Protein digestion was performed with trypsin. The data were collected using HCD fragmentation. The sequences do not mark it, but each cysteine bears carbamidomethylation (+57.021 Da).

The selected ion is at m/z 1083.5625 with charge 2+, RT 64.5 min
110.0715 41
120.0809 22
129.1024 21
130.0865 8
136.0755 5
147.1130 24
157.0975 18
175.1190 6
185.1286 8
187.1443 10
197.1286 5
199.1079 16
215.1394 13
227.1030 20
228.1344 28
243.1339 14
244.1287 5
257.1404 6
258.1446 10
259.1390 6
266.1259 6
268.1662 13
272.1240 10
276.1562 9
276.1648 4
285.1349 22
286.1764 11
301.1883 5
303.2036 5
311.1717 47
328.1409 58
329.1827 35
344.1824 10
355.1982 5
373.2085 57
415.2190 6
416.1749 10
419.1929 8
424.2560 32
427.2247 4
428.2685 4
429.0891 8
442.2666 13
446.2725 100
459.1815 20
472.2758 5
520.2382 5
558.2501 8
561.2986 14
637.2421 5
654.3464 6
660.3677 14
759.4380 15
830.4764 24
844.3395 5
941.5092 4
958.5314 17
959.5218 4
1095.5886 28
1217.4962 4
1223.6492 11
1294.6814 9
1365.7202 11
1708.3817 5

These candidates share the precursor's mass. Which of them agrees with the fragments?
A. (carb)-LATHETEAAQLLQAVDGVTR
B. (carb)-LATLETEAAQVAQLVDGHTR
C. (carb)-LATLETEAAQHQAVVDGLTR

Selected: C, (carb)-LATLETEAAQHQAVVDGLTR.

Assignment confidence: 0.99
Assignments: 175.12: y1; 276.16: y2; 446.27: y4; 561.30: y5; 660.37: y6; 759.44: y7; 830.48: y8; 958.53: y9; 1095.59: y10; 1223.65: y11; 1294.68: y12; 1365.72: y13; 157.10: b1; 228.13: b2; 329.18: b3; 442.27: b4; 259.14: y2-NH3; 941.51: y9-NH3; 311.17: b3-H2O; 424.26: b4-H2O; 654.35: b6-H2O; 129.10: a1; 301.19: a3; 187.14: int(TL-CO); 197.13: int(TL-H2O); 215.14: int(TL); 243.13: int(LE); 266.13: int(QH); 268.17: int(ATL-H2O); 272.12: int(EAA); 286.18: int(ATL); 344.18: int(TLE); 415.22: int(ATLE); 110.07: imm. H